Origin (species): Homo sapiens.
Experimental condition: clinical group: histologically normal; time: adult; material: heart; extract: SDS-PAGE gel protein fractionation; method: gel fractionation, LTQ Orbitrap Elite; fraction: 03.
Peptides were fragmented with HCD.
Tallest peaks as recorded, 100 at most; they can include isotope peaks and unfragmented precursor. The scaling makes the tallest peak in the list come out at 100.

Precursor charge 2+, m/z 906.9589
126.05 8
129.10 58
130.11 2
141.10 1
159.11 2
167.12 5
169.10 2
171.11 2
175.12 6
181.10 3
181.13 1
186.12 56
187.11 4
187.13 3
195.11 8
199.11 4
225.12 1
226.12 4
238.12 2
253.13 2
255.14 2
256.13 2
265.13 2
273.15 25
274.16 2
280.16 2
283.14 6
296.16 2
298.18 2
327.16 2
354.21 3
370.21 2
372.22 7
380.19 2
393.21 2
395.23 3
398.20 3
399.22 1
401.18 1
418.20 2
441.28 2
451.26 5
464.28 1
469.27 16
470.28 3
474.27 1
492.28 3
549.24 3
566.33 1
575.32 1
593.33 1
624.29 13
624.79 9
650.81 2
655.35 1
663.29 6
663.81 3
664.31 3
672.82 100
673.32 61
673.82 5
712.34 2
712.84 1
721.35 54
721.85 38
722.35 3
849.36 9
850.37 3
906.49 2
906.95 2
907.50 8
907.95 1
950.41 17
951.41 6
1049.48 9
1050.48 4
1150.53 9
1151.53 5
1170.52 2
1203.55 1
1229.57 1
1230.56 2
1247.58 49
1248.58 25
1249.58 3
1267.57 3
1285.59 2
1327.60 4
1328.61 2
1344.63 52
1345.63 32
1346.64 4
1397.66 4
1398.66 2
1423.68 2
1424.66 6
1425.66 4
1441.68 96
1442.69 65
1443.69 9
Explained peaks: 175.12 (y1), 418.20 (y3), 549.24 (y4), 663.29 (y5), 849.36 (y6), 950.41 (y7), 1049.48 (y8), 1150.53 (y9), 1247.58 (y10), 624.29 (y10^2), 1344.63 (y11), 672.82 (y11^2), 1441.68 (y12), 721.35 (y12^2), 187.11 (b2), 372.22 (b4), 469.27 (b5), 566.33 (b6), 401.18 (y3-NH3), 1229.57 (y10-H2O), 1230.56 (y10-NH3), 1327.60 (y11-NH3), 663.81 (y11-H2O^2), 1423.68 (y12-H2O), 1424.66 (y12-NH3), 712.34 (y12-H2O^2), 169.10 (b2-H2O), 226.12 (b3-H2O), 354.21 (b4-H2O), 451.26 (b5-H2O), 159.11 (a2), 441.28 (a5), 906.95 (precursor^2), 167.12 (int(PP-CO)), 171.11 (int(PT-CO)), 181.10 (int(PT-H2O)), 186.12 (int(GK)), 195.11 (int(PP)), 199.11 (int(PT)), 255.14 (int(SGK-H2O)), 273.15 (int(SGK)), 280.16 (int(PTV-H2O)), 296.16 (int(PPT)), 298.18 (int(PTV)), 370.21 (int(SGKP)), 393.21 (int(PPPT)), 395.23 (int(PPTV)), 399.22 (int(PTVT)), 492.28 (int(PPPTV)), 593.33 (int(PPPTVT)), 187.13 (int(GK) 13C), 274.16 (int(SGK) 13C), 470.28 (b5 13C), 624.79 (y10^2 13C), 664.31 (y11-H2O^2 13C), 673.32 (y11^2 13C), 673.82 (y11^2 13C2), 712.84 (y12-H2O^2 13C), 721.85 (y12^2 13C), 722.35 (y12^2 13C2), 850.37 (y6 13C), 951.41 (y7 13C), 1050.48 (y8 13C), 1151.53 (y9 13C), 1248.58 (y10 13C), 1249.58 (y10 13C2), 1328.61 (y11-NH3 13C), 1345.63 (y11 13C), 1346.64 (y11 13C2), 1425.66 (y12-NH3 13C), 1442.69 (y12 13C), 1443.69 (y12 13C2)
Proposed peptide: VSGKPPPTVTWNMNER
Posterior probability: 0.99
Modified residues: none | Chemical formula: C79H125N23O24S | Share of listed intensity explained: 88% | Protein match: Titin (TTN, Q8WZ42) | Residues: 17475-17490 | Protein's organism: Homo sapiens | Order not shown by the fragments: V1-S2, G3-K4, N14-E15